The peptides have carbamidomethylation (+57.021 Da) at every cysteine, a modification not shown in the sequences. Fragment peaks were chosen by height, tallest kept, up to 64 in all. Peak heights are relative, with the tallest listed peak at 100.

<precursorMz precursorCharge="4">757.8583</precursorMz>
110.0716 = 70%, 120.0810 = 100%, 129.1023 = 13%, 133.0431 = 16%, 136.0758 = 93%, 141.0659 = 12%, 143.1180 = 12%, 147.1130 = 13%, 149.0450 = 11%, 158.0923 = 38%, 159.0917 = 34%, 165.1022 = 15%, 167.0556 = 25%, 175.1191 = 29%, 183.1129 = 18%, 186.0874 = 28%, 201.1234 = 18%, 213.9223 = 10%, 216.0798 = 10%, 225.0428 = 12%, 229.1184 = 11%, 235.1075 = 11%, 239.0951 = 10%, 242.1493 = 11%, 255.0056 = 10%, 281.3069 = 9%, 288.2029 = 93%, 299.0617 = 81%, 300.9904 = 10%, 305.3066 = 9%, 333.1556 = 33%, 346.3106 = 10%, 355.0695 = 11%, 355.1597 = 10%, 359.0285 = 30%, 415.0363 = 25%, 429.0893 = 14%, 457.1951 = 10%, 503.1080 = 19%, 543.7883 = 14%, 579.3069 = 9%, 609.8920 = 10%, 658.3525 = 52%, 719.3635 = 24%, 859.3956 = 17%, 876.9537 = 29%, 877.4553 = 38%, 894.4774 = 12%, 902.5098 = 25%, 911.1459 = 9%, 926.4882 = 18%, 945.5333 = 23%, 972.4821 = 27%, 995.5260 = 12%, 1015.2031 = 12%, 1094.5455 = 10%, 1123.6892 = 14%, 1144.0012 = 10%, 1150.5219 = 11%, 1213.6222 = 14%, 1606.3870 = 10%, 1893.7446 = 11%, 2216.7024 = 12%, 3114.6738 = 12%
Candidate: NAFCMAFDGYVTTIFGTHTHVPSADLR, fairly confident
Theoretical neutral mass: 3027.4007 Da
Share of listed intensity explained: 51%
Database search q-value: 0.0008
Measured neutral mass: 3027.404 Da
Stretches of unproven order: N1-A2, C4-Y10, T12-I14, F15-H18, H20-V21, P22-D25
Annotated peaks:
m/z 175.1191: y1
m/z 288.2029: y2
m/z 658.3525: y6
m/z 894.4774: y8
m/z 995.5260: y9
m/z 719.3635: y13^2
m/z 876.9537: y16^2
m/z 926.4882: y17^2
m/z 186.0874: b2
m/z 333.1556: b3
m/z 877.4553: y8-NH3
m/z 158.0923: a2
m/z 183.1129: int VT-H2O
m/z 201.1234: int VT
m/z 229.1184: int DL
m/z 110.0716: Imm-H
m/z 120.0810: Imm-F
m/z 133.0431: Imm-C(cam)
m/z 136.0758: Imm-Y

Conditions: Protein cleavage by trypsin. The instrument was Q Exactive.